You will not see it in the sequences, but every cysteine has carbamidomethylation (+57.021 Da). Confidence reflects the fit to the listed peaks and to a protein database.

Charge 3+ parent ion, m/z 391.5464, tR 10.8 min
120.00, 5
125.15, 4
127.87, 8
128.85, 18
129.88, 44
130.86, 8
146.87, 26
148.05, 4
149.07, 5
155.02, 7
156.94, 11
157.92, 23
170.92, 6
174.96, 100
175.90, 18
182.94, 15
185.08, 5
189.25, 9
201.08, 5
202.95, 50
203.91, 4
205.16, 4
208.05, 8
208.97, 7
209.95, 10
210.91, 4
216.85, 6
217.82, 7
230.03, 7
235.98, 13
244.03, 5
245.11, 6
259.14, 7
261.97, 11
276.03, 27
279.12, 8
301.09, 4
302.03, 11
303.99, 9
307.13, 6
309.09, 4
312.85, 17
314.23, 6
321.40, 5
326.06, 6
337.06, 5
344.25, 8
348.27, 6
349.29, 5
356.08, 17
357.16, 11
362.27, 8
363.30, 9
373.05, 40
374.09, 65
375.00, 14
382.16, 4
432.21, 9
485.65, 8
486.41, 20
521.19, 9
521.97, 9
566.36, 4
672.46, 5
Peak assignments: 174.96 is y1, 276.03 is y2, 373.05 is y3, 485.65 is y8 2+, 521.19 is y9 2+, 202.95 is b2, 302.03 is b3, 156.94 is y1-H2O, 356.08 is y3-NH3
Likeliest peptide: MAVQQNKPTR - 95%
Calculated mass: 1171.6132 Da | Error: +3.6 ppm | Intensity explained: 33% | Protein match: Large ribosomal subunit protein bL32 (rpmF, P0A7N5) | Location: 1-10 | Taxon: Escherichia coli | Precursor neutral mass: 1171.617 Da | Residues whose order the peaks leave open: Q4-K7

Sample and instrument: The sample analysed here came from Escherichia coli. Sample conditions: material: cells. enzyme=trypsin. Fragmentation by CID; spectra measured on LTQ Orbitrap Elite. MS2 resolution: low (0.5 m/z tolerance).